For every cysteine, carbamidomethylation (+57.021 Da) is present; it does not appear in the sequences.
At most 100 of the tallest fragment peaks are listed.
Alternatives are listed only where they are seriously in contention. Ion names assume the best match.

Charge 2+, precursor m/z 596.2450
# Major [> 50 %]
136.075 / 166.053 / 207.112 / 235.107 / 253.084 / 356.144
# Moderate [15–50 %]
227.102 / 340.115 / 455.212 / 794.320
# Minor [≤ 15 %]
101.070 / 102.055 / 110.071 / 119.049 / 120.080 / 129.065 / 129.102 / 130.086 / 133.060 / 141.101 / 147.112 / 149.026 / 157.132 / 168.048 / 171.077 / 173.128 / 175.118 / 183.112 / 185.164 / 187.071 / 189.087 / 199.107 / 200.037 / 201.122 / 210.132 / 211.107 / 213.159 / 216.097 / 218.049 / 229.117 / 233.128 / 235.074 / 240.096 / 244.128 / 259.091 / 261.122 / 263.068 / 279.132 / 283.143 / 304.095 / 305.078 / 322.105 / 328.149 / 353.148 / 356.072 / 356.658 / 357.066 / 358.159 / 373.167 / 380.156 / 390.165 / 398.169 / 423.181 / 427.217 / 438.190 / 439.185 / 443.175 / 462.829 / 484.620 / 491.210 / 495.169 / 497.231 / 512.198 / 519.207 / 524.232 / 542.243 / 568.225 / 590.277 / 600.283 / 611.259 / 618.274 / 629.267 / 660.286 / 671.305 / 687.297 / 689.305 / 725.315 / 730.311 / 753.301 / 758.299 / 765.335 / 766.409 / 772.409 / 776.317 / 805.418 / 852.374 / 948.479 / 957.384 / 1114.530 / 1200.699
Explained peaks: 166.053 -> y1; 253.084 -> y2; 340.115 -> y3; 439.185 -> y4; 568.225 -> y5; 794.320 -> y7; 957.384 -> y8; 235.107 -> b2; 398.169 -> b3; 753.301 -> b6; 852.374 -> b7; 189.087 -> y2-CH4SO; 235.074 -> y2-H2O; 322.105 -> y3-H2O; 380.156 -> b3-H2O; 207.112 -> a2; 725.315 -> a6; 199.107 -> PE-CO internal; 201.122 -> EV-CO internal; 211.107 -> EV-H2O internal; 227.102 -> PE internal; 229.117 -> EV internal; 233.128 -> YP-CO internal; 259.091 -> EE internal; 261.122 -> YP internal; 356.144 -> PEE internal; 358.159 -> EEV internal; 390.165 -> YPE internal; 455.212 -> PEEV internal; 519.207 -> YPEE internal; 542.243 -> PEEVS internal; 102.055 -> imm E; 120.080 -> imm F; 136.075 -> imm Y
Call: SFYPEEVSSM[+15.9949]
Probability correct: 99%
Chemical formula: C52H74N10O20S; Calculated mass: 1190.4802 Da; Precursor mass error: -3.9 ppm; Cleavages seen: 7 of 9; Protein match: Heat shock cognate 71 kDa protein (HSPA8, P11142); Residues: 113-122; Precursor neutral mass: 1190.475 Da; Stretches of unproven order: S1-F2, P4-E5

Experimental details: The sample derives from Homo sapiens. Kinases were enriched with multidrug inhibitor beads from human samples and analysed on a 2 m monolithic silica-C18 column to discover kinase peptides. The runs were used to build a reference spectral library for kinase detection by parallel reaction monitoring. Conditions of this sample: extract: multidrug inhibitor bead kinase enrichment; method: 2 m monolithic silica-C18 column, Q Exactive. Acquired with HCD fragmentation.